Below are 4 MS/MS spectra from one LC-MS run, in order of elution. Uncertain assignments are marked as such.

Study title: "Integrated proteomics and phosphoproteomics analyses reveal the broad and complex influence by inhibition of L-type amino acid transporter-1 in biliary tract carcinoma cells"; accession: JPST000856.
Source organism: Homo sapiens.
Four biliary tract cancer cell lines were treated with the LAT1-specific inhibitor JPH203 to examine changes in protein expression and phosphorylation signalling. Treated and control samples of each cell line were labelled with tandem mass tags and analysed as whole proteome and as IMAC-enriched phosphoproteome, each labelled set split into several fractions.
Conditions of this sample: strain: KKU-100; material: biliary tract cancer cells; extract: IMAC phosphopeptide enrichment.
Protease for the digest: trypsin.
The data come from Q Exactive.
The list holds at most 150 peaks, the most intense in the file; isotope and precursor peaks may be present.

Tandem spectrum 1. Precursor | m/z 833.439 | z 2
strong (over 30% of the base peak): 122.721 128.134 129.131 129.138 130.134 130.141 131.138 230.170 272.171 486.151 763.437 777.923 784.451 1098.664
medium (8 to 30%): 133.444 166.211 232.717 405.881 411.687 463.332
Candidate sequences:
- [TMT6plex]-RK[TMT6plex]PEEES[Phospho]PR, probable, 90%
Calculated monoisotopic mass: 1664.8653 Da
Backbone bonds with an ion: 2 of 8
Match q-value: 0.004
Protein: Nuclear autoantigenic sperm protein (NASP, P49321)
Protein's organism: Homo sapiens
Neutral mass: 1664.863 Da
Explained peaks: 272.171 y2 | 1098.664 b5 | 784.451 precursor-H3PO4++ | 230.170 whole tag | 128.134 tag reporter | 129.131 tag reporter | 129.138 tag reporter | 130.134 tag reporter | 130.141 tag reporter | 131.138 tag reporter

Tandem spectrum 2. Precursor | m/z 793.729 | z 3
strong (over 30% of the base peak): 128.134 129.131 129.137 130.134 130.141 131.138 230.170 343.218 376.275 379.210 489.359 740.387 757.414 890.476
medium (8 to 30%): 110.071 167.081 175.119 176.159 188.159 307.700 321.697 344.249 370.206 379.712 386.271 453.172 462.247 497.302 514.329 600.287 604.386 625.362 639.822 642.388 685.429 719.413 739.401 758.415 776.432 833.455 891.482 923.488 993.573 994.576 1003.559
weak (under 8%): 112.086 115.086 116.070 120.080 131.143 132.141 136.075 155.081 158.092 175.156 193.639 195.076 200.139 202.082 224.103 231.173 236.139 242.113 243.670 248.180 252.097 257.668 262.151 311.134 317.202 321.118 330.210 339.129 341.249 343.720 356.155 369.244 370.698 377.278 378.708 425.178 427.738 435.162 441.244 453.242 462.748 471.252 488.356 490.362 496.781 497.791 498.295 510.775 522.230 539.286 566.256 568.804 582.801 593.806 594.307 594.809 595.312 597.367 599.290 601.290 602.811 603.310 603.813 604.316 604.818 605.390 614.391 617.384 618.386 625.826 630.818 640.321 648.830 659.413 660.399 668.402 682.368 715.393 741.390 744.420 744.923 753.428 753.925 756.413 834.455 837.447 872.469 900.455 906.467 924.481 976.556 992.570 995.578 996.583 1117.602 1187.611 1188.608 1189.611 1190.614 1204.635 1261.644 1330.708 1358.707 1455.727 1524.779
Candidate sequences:
- [TMT6plex]-RQQDPS[Phospho]PGSNLGGGDDLK[TMT6plex], confident, 99%
Calculated monoisotopic mass: 2378.1633 Da
Backbone bonds with an ion: 16 of 17
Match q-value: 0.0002
Protein: Isoform 2 of Core-binding factor subunit beta (CBFB, Q13951-2)
Protein's organism: Homo sapiens
Neutral mass: 2378.165 Da
Explained peaks: 376.275 y1 | 489.359 y2 | 604.386 y3 | 719.413 y4 | 776.432 y5 | 833.455 y6 | 890.476 y7 | 1003.559 y8 | 1117.602 y9 | 1204.635 y10 | 1358.707 y12 | 386.271 b1 | 193.639 b1++ | 514.329 b2 | 257.668 b2++ | 642.388 b3 | 321.697 b3++ | 757.414 b4 | 379.210 b4++ | 427.738 b5++ | 872.469 y7-H2O | 1187.611 y10-NH3 | 594.307 y10-NH3++ | 1524.779 y14-H3PO4 | 497.302 b2-NH3 | 625.362 b3-NH3 | 739.401 b4-H2O | 740.387 b4-NH3 | 370.206 b4-H2O++ | 370.698 b4-NH3++ | 837.447 b5-NH3 | 923.488 b6-H3PO4 | 462.247 b6-H3PO4++ | 510.775 b7-H3PO4++ | 539.286 b8-H3PO4++ | 582.801 b9-H3PO4++ | 639.822 b10-H3PO4++ | 614.391 a3 | 155.081 internal PG | 202.082 internal SN | 224.103 internal PGS-H2O | 242.113 internal PGS | 356.155 internal PGSN | 112.086 imm(R-NH3) | 230.170 whole tag | 128.134 tag reporter | 129.131 tag reporter | 129.137 tag reporter | 130.134 tag reporter | 130.141 tag reporter | 131.138 tag reporter | 131.143 tag reporter | 132.141 tag reporter 13C | 231.173 whole tag 13C | 377.278 y1 13C | 379.712 b4++ 13C | 462.748 b6-H3PO4++ 13C | 490.362 y2 13C | 594.809 y10-NH3++ 13C | 595.312 y10-NH3++ 13C2 | 605.390 y3 13C | 640.321 b10-H3PO4++ 13C | 741.390 b4-NH3 13C | 758.415 b4 13C | 834.455 y6 13C | 891.482 y7 13C | 1188.608 y10-NH3 13C | 1189.611 y10-NH3 13C2 | 1190.614 y10-NH3 13C3

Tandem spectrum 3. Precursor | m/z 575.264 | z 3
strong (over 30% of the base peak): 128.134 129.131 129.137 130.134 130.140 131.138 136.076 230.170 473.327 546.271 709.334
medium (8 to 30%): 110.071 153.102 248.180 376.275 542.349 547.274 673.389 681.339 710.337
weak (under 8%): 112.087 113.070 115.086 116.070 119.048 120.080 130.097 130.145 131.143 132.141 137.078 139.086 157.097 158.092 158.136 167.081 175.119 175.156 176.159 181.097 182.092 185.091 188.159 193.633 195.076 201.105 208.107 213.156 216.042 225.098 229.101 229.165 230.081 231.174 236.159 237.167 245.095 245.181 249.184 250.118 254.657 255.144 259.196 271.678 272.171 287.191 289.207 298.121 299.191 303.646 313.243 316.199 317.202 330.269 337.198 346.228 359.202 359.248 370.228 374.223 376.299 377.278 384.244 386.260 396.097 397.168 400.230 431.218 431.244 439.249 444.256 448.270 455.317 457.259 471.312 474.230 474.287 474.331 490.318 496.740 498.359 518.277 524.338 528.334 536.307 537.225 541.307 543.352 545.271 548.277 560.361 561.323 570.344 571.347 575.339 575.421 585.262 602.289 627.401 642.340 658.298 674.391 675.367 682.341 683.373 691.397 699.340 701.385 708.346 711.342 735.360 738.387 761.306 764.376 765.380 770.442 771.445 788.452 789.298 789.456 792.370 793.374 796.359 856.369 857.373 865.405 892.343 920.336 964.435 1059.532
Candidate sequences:
- [TMT6plex]-GSGDYM[Oxidation]PMS[Phospho]PK[TMT6plex], confident, 99%
Calculated monoisotopic mass: 1722.7764 Da
Backbone bonds with an ion: 8 of 10
Protein: Insulin receptor substrate 1 (IRS1, P35568)
Protein's organism: Homo sapiens
Neutral mass: 1722.770 Da
Explained peaks: 376.275 y1 | 473.327 y2 | 237.167 y2++ | 287.191 b1 | 374.223 b2 | 431.244 b3 | 546.271 b4 | 709.334 b5 | 856.369 b6 | 359.248 y1-NH3 | 455.317 y2-H2O | 542.349 y3-H3PO4 | 271.678 y3-H3PO4++ | 673.389 y4-H3PO4 | 337.198 y4-H3PO4++ | 770.442 y5-H3PO4 | 792.370 b6-CH4SO | 259.196 a1 | 346.228 a2 | 518.277 a4 | 681.339 a5 | 201.105 internal PM-CO | 229.101 internal PM | 245.095 internal M[Oxidation]P | 396.097 internal PMS[Phospho] | 136.076 imm(Y) | 230.170 whole tag | 128.134 tag reporter | 129.131 tag reporter | 129.137 tag reporter | 130.134 tag reporter | 130.140 tag reporter | 130.145 tag reporter | 131.138 tag reporter | 131.143 tag reporter | 132.141 tag reporter 13C | 137.078 imm(Y) 13C | 231.174 whole tag 13C | 377.278 y1 13C | 474.331 y2 13C | 543.352 y3-H3PO4 13C | 547.274 b4 13C | 548.277 b4 13C2 | 674.391 y4-H3PO4 13C | 682.341 a5 13C | 710.337 b5 13C | 711.342 b5 13C2 | 771.445 y5-H3PO4 13C | 793.374 b6-CH4SO 13C | 857.373 b6 13C

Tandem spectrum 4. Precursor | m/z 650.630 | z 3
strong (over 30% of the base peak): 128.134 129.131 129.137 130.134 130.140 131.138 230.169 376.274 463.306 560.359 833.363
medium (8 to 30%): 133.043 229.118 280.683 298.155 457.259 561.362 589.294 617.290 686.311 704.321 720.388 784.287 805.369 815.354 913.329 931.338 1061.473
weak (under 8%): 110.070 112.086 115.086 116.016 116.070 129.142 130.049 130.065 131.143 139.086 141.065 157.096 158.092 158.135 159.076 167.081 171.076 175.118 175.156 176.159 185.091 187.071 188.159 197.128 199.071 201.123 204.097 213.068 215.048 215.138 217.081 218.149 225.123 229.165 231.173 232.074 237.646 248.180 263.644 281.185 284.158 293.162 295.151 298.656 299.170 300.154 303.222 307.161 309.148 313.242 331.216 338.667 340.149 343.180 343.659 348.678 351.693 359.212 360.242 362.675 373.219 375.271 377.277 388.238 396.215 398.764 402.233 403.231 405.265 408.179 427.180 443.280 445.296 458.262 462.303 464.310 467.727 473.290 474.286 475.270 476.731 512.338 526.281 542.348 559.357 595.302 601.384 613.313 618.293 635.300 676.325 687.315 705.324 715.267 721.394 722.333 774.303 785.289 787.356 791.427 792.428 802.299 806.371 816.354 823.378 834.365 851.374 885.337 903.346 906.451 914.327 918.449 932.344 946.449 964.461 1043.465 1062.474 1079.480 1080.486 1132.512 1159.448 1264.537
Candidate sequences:
- [TMT6plex]-TGSC[Carbamidomethyl]S[Phospho]ELDAC[Carbamidomethyl]PSK[TMT6plex], possible, 60%
- [TMT6plex]-TGS[Phospho]C[Carbamidomethyl]SELDAC[Carbamidomethyl]PSK[TMT6plex], unlikely, 35%
The peaks do not settle the modification site.
Protein: Kinesin-like protein KIF13A (KIF13A, Q9H1H9)
Protein's organism: Homo sapiens
Neutral mass: 1948.868 Da
Explained peaks for the leading candidate: 376.274 y1 | 463.306 y2 | 560.359 y3 | 280.683 y3++ | 720.388 y4 | 791.427 y5 | 396.215 y5++ | 906.451 y6 | 331.216 b1 | 388.238 b2 | 475.270 b3 | 635.300 b4 | 802.299 b5 | 931.338 b6 | 1159.448 b8 | 445.296 y2-H2O | 542.348 y3-H2O | 351.693 y4-H2O++ | 457.259 b3-H2O | 617.290 b4-H2O | 704.321 b5-H3PO4 | 784.287 b5-H2O | 833.363 b6-H3PO4 | 913.329 b6-H2O | 946.449 b7-H3PO4 | 1061.473 b8-H3PO4 | 1132.512 b9-H3PO4 | 303.222 a1 | 360.242 a2 | 774.303 a5 | 903.346 a6 | 157.096 internal PS-CO | 159.076 internal DA-CO | 167.081 internal PS-H2O | 185.091 internal PS | 187.071 internal DA | 201.123 internal LD-CO | 229.118 internal LD | 232.074 internal AC[Carbamidomethyl] | 300.154 internal LDA | 133.043 imm(C(cam)) | 230.169 whole tag | 128.134 tag reporter | 129.131 tag reporter | 129.137 tag reporter | 129.142 tag reporter | 130.134 tag reporter | 130.140 tag reporter | 131.138 tag reporter | 131.143 tag reporter | 231.173 whole tag 13C | 281.185 y3++ 13C | 377.277 y1 13C | 458.262 b3-H2O 13C | 464.310 y2 13C | 561.362 y3 13C | 618.293 b4-H2O 13C | 705.324 b5-H3PO4 13C | 721.394 y4 13C | 785.289 b5-H2O 13C | 792.428 y5 13C | 834.365 b6-H3PO4 13C | 914.327 b6-H2O 13C | 932.344 b6 13C | 1062.474 b8-H3PO4 13C